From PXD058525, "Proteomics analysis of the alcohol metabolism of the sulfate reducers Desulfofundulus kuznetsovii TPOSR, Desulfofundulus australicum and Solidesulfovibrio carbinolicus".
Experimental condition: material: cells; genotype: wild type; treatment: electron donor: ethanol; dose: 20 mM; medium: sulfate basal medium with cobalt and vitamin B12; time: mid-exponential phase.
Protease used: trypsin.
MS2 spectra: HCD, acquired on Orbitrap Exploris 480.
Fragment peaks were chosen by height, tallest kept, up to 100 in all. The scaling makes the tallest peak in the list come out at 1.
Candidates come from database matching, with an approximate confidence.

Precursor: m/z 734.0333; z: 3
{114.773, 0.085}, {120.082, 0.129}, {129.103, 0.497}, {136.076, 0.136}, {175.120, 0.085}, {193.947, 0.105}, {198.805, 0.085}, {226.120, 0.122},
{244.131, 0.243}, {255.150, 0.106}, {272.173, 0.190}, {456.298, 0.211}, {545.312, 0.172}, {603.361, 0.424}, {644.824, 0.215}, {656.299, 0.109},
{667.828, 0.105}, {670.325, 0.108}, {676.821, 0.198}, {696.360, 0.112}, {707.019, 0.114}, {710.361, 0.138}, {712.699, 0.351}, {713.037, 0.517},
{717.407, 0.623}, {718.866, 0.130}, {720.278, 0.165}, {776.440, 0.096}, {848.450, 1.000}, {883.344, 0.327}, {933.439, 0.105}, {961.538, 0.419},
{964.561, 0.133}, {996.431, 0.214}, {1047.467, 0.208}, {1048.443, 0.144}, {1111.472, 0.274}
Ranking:
1. DRM[+15.9949]WDYLDKLMNFALPR | 99%
Calculated monoisotopic mass: 2199.0605 Da
Precursor error: +8.0 ppm
Cleavages seen: 11 of 16
Neutral mass: 2199.078 Da
Peak annotations: 120.082 [F immonium], 136.076 [Y immonium], 175.120 [y1], 244.131 [int(DK)], 255.150 [y2-NH3], 272.173 [y2], 456.298 [y4], 545.312 [y9^2+], 603.361 [y5], 676.821 [b10^2+], 712.699 [parent-CH4SO^3+], 713.037 [parent-CH4SO^3+ isotope], 717.407 [y6], 720.278 [b5], 848.450 [y7], 883.344 [b6], 961.538 [y8], 996.431 [b7], 1111.472 [b8]